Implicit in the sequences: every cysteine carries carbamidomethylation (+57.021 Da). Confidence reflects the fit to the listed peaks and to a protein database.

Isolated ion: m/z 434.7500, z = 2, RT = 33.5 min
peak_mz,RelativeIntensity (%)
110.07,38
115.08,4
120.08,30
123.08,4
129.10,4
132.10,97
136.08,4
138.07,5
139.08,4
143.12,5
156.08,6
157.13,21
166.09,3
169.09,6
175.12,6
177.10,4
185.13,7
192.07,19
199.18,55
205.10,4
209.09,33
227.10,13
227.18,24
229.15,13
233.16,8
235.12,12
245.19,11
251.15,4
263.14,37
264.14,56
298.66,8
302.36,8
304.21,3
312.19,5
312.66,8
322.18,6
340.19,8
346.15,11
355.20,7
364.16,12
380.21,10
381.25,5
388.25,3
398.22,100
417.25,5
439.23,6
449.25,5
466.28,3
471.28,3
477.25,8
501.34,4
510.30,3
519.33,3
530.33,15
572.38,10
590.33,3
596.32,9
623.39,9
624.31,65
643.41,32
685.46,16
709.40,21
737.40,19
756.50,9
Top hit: FLHPEIL
Conf.: 0.55
Competing matches: none in contention
Neutral mass: 867.485 Da
Ions assigned: 132.10 = y1, 245.19 = y2, 471.28 = y4, 398.22 = b3, 624.31 = b5, 312.66 = b5++, 737.40 = b6, 227.18 = y2-H2O, 590.33 = y5-H2O, 380.21 = b3-H2O, 233.16 = a2, 596.32 = a5, 709.40 = a6, 209.09 = int. PE-H2O, 227.10 = int. PE, 235.12 = int. HP, 251.15 = int. LH, 322.18 = int. PEI-H2O, 340.19 = int. PEI, 346.15 = int. HPE-H2O, 364.16 = int. HPE, 477.25 = int. LHPE, 110.07 = Imm-H, 120.08 = Imm-F

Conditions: Organism of origin: Legionella pneumophila. The study asks how transmembrane-domain effectors of Legionella pneumophila are secreted by the type IVb (Dot/Icm) secretion system. Bacterial crude membranes were separated on a sucrose density gradient into 12 fractions, and fractions were analysed by in-gel digestion and LC-MS/MS to profile effector localisation. Some inner membrane samples were urea-extracted before analysis. Proteins were digested with trypsin. Which instrument and fragmentation? Q Exactive and HCD.